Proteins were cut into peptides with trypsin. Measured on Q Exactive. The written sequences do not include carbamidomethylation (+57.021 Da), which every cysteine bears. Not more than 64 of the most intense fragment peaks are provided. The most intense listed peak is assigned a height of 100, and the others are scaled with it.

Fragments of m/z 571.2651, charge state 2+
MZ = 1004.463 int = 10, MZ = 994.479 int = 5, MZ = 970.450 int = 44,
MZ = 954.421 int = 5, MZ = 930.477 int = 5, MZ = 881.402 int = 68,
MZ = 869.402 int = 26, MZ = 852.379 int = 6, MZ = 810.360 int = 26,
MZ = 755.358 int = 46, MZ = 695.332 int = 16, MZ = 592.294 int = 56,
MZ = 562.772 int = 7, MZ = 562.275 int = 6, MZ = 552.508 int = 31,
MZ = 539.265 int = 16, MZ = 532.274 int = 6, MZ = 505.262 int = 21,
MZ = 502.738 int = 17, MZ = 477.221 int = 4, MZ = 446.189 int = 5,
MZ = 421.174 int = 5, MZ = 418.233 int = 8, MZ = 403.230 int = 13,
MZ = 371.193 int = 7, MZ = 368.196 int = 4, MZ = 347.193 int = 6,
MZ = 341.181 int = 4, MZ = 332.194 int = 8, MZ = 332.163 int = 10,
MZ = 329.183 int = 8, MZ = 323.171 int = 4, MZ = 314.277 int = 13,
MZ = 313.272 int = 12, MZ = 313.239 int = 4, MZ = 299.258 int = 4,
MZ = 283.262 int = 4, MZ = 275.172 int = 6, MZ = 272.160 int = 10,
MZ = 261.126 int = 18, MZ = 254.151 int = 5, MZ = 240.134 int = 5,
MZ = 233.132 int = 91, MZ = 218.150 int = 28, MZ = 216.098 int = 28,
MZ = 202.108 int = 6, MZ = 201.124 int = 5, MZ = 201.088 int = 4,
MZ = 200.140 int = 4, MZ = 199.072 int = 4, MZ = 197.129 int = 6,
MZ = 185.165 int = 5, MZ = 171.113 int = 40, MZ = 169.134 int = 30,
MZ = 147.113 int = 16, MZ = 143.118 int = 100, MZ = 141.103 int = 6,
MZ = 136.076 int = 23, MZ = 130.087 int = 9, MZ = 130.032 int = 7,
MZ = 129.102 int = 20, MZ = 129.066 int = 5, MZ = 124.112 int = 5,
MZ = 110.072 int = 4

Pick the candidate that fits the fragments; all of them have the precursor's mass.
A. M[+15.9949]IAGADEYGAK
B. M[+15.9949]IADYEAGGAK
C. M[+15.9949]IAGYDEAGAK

Candidate B. The counts of b and y ions that match are 8 for A, 12 for B and 8 for C.

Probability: 0.99
Annotation:
m/z 233.132: a2
m/z 881.402: y9
m/z 218.150: y2
m/z 810.360: y8
m/z 136.076: immonium Y
m/z 129.102: y1-18
m/z 261.126: b2
m/z 695.332: y7
m/z 539.265: precursor-64(2+)
m/z 147.113: y1
m/z 403.230: y5
m/z 332.163: b3
m/z 130.087: y1-17
m/z 332.194: y4
m/z 275.172: y3
m/z 532.274: y6
m/z 197.129: b2-64
m/z 994.479: y10
m/z 421.174: YEAG internal
m/z 201.124: y2-17
m/z 200.140: y2-18